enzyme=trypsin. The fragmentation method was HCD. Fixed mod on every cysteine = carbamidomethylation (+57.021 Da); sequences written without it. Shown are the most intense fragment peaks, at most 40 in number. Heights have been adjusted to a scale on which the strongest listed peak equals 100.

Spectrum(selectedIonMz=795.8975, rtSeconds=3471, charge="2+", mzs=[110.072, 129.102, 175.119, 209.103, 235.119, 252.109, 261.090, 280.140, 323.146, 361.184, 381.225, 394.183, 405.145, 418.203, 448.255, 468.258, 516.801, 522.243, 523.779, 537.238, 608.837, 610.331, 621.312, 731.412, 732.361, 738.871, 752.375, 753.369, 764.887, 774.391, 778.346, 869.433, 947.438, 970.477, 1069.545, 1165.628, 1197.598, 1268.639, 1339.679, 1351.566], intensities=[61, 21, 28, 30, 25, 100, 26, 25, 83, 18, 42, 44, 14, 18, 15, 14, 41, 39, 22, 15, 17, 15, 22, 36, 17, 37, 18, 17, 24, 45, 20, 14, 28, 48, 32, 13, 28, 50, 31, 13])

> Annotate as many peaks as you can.
381.225 is y3, 468.258 is y4, 610.331 is y6, 869.433 is y8, 970.477 is y9, 1069.545 is y10, 1197.598 is y11, 1268.639 is y12, 1339.679 is y13, 738.871 is y14^2+, 252.109 is b2, 323.146 is b3, 394.183 is b4, 522.243 is b5, 621.312 is b6, 129.102 is y1-18, 209.103 is int(HA), 235.119 is int(PH), 280.140 is int(HAA), 110.072 is immonium H

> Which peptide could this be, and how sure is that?
(carb)-AHAAQVTCVAASPHK - confident, 99%